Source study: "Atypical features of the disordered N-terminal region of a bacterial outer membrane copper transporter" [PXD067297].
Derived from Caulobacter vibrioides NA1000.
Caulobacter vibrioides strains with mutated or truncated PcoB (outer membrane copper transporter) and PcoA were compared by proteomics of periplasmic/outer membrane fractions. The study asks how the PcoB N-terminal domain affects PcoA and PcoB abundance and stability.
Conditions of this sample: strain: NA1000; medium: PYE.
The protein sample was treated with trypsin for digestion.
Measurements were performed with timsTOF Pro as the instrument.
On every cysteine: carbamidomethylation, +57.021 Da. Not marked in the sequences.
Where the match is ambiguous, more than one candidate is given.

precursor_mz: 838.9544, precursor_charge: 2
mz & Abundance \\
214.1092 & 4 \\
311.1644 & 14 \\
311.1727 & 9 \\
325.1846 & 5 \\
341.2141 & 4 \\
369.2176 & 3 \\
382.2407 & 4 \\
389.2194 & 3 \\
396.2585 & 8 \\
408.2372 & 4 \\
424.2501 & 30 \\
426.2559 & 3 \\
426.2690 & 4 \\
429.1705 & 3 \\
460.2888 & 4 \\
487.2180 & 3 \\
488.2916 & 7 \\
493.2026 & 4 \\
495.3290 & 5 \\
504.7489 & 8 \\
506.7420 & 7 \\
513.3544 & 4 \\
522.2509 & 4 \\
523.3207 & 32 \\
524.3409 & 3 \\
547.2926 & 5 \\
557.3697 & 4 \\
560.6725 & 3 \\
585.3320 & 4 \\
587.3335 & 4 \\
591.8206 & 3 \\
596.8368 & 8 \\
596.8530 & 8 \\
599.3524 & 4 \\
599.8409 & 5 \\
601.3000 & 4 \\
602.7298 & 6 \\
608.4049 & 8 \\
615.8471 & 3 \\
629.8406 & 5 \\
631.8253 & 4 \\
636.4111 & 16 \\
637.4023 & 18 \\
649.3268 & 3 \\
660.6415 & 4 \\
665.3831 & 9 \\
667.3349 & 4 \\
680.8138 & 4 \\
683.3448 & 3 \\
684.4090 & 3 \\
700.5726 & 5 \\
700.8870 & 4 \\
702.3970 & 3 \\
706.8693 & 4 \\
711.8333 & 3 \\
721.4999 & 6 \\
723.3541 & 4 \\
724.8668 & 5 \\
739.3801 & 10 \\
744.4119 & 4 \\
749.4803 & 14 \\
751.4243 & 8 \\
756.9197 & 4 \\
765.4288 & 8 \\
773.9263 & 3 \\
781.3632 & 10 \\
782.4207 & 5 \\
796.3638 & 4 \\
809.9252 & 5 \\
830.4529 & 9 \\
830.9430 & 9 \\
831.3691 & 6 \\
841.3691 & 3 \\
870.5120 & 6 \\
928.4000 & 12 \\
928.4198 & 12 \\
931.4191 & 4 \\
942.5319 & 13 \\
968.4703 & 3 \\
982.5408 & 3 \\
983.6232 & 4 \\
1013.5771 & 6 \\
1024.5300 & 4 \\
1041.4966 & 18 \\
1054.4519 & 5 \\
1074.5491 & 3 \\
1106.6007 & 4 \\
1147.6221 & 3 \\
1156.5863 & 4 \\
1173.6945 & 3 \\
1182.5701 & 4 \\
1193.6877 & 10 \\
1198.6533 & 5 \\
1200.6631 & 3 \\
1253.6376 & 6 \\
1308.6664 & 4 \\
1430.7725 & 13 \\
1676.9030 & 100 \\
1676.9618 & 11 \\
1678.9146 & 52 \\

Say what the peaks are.
1676.9030: parent+
523.3207: b5+
424.2501: b4+
1041.4966: y10+
636.4111: b6+
749.4803: b7+
1430.7725: b14+
928.4198: y9+
830.4529: parent-NH3++
665.3831: b13++
608.4049: a6+
765.4288: b15++
396.2585: a4+
831.3691: y8+
1253.6376: y12+
724.8668: y14-H2O++
495.3290: a5+
629.8406: b12++
782.4207: y15++
325.1846: b3+
756.9197: b15-NH3++
983.6232: b9+
426.2690: NVVL internal

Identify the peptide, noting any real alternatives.
LPNVVLLPHMGSATVE
Confidence: 99%

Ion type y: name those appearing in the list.
y8, y9, y10, y12 and y15.

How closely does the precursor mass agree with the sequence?
A theoretical m/z of 838.9556 puts the error at -1.5 ppm.

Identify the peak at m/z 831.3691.
The peak at m/z 831.3691 is assigned to y8+, which represents the last 8 residues (HMGSATVE), charge 1+.